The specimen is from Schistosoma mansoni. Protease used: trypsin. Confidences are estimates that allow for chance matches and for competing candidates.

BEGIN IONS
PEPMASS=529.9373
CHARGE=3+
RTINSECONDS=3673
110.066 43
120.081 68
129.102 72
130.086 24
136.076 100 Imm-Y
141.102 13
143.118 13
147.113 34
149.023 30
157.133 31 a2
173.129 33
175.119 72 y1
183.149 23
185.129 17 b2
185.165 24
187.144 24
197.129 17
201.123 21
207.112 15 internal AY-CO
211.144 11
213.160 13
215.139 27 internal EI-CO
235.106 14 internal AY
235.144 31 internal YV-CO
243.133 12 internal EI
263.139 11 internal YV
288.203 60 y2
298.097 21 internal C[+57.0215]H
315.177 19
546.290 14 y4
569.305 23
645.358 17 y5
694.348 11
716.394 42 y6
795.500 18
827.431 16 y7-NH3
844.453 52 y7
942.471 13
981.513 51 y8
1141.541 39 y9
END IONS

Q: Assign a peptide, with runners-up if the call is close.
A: LAYVC[+57.0215]HQAVEEIR - 0.99

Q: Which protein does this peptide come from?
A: glutamine--tRNA ligase (A0A5K4FFE7), residues 139 to 151 (not unique: other genes encoding it, 1).

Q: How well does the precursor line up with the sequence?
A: Taking 529.9364 as the calculated m/z, the error equals +1.6 ppm.

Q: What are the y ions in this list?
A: y1, y2, y4, y5, y6, y7, y8 and y9.

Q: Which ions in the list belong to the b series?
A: b2.